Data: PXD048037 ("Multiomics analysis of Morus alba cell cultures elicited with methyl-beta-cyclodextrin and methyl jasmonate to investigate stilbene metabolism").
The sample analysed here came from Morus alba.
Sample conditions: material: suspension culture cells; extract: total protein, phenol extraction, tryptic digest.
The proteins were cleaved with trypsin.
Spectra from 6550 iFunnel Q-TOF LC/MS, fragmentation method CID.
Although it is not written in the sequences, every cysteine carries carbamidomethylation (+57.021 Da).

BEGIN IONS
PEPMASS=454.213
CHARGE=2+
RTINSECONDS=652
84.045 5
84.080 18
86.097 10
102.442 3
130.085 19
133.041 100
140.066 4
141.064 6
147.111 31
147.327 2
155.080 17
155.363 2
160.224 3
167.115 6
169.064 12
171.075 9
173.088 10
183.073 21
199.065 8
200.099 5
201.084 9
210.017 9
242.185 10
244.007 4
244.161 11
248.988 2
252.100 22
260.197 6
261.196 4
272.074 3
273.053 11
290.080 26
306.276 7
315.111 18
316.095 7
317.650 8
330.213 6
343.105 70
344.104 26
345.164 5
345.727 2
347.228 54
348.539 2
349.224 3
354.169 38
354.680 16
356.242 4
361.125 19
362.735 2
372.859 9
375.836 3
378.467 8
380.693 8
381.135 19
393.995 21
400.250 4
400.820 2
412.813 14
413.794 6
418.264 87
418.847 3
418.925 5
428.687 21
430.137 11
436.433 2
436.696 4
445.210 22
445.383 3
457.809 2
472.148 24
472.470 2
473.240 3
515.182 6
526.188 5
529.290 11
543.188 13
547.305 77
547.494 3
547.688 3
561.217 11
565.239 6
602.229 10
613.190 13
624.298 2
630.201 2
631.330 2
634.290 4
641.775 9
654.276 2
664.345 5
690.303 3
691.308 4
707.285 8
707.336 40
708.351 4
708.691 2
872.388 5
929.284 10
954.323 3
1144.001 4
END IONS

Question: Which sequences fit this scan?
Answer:
1) EACEASLK (0.99)

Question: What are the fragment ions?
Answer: 147.11: y1 +K | 260.20: y2 +L | 347.23: y3 +S | 418.26: y4 +A | 547.31: y5 +E | 707.34: y6 +C | 354.17: y6^2 | 201.08: b2 +EA | 361.13: b3 +C | 130.09: y1-NH3 | 242.19: y2-H2O | 400.25: y4-H2O | 529.29: y5-H2O | 690.30: y6-NH3 | 345.16: y6-H2O^2 | 380.69: y7-H2O^2 | 183.07: b2-H2O | 343.11: b3-H2O | 472.15: b4-H2O | 543.19: b5-H2O | 445.21: prec-H2O^2 | 290.08: int CE | 84.05: E-H2O immonium | 84.08: K-NH3 immonium | 86.10: L/I immonium | 133.04: C(cam) immonium

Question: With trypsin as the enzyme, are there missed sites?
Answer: Zero.

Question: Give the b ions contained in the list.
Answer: b2 and b3.